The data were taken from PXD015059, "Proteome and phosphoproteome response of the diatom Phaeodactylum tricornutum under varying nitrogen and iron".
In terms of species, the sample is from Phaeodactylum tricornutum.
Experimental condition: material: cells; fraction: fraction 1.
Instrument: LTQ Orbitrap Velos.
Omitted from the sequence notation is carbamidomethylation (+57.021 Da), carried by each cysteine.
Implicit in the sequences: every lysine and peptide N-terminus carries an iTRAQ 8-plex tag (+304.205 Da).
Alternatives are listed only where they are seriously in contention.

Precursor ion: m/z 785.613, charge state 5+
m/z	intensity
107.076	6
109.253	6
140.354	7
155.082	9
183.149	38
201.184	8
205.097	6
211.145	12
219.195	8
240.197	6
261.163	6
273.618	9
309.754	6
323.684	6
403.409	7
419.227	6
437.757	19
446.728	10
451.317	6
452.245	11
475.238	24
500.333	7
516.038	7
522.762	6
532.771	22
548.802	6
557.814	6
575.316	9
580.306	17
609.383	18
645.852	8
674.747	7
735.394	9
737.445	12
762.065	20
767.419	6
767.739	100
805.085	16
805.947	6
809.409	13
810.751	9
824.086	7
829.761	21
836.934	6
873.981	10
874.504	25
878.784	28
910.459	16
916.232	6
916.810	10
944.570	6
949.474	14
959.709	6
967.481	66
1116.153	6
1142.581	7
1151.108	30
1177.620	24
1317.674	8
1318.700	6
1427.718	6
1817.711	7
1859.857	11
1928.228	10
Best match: M[+15.9949]QTQTGPIIFGEPGTNGQHAFYQLIHQGTK (0.99)
Calculated mass: 3923.0250 Da; Share of listed intensity explained: 63%; Precursor neutral mass: 3923.029 Da; Stretches of unproven order: T3-Q4, P7-I8, G14-Q18, H19-I25, G28-T29
Peaks accounted for: 155.082 (GP internal), 183.149 (PI-CO internal), 205.097 (FG internal), 211.145 (PI internal), 261.163 (IF internal), 437.757 (y5^2), 451.317 (y1), 452.245 (b1), 580.306 (b2), 609.383 (y3), 735.394 (y17^3), 737.445 (y4), 767.739 (y18^3), 809.409 (b4), 810.751 (y19^3), 829.761 (y20^3), 873.981 (y12^2), 874.504 (y5), 878.784 (y21^3), 910.459 (b5), 949.474 (b6-H2O), 967.481 (b6), 1142.581 (y18-NH3^2), 1151.108 (y18^2), 1177.620 (b8), 1317.674 (y21^2)